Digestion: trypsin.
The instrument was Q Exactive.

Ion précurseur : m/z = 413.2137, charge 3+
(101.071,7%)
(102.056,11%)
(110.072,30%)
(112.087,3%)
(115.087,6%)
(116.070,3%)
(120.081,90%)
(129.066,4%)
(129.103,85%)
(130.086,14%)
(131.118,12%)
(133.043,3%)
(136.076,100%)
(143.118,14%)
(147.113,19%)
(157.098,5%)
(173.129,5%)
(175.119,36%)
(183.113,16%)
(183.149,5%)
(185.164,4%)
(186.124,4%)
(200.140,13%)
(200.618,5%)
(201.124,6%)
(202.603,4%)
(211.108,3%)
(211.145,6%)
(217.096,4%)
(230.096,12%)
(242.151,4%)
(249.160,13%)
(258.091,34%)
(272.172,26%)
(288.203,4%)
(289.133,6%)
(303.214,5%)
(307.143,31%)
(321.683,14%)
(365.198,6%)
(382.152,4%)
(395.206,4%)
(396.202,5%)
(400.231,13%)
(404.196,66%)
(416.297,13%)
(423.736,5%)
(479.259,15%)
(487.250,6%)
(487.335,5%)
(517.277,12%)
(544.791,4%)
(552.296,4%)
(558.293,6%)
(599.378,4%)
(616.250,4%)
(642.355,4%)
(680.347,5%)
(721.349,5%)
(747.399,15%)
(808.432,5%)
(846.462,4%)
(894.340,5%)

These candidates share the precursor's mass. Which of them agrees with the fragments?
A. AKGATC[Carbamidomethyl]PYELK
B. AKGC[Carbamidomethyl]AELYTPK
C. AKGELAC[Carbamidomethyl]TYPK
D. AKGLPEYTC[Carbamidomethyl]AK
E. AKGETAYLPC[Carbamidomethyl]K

E, namely AKGETAYLPC[Carbamidomethyl]K. Totals of matched b and y ions: 3 for A, 2 for B, 2 for C, 2 for D and 10 for E.

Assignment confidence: firm
Peaks accounted for:
immonium E	102.06
b3-18^2	120.08
y1-18	129.10
y1-17	130.09
immonium C(cam)	133.04
immonium Y	136.08
y1	147.11
b2-17	183.11
int(LP-28)	183.15
int(KG)	186.12
b2	200.14
y3^2	202.60
int(LP)	211.15
int(PC[Carbamidomethyl]-28)	230.10
int(PC[Carbamidomethyl])	258.09
y2-18	289.13
y2	307.14
y3	404.20
b5	487.25
y4	517.28
b6	558.29
y5	680.35
b7	721.35